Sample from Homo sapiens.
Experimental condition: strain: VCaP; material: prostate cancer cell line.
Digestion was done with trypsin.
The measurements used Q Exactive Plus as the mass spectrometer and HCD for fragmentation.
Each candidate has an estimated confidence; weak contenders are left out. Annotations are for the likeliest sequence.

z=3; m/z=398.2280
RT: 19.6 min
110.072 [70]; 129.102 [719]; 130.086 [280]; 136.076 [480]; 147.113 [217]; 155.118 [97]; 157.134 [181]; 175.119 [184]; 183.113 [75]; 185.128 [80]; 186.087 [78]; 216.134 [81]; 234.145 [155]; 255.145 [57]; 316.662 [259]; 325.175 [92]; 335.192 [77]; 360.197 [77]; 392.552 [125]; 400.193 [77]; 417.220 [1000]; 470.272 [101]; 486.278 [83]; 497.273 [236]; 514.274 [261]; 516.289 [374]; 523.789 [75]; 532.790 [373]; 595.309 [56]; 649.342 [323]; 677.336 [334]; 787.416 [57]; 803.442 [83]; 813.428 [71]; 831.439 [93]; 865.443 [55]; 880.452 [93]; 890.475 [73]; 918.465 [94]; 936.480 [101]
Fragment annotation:
- y1-H2O, 129.102
- immonium Y, 136.076
- y9++, 532.790
- y1-NH3, 130.086
- y8++, 497.273
- y1, 147.113
- y2, 234.145
- precursor-NH3+++, 392.552
- ALER internal, 470.272
- y7, 880.452
- y2-H2O, 216.134
- y3, 335.192
- b9++, 523.789
- b2-NH3, 183.113
- y5, 595.309
Proposed peptide: KALERPYTSK
Conf.: 99%
Chemical formula: C53H89N15O16; Monoisotopic mass: 1191.6612 Da; Explained intensity: 42%; Bond coverage: 7 of 9; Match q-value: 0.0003; Measured neutral mass: 1191.662 Da; Residues whose order the peaks leave open: E4-R5, P6-Y7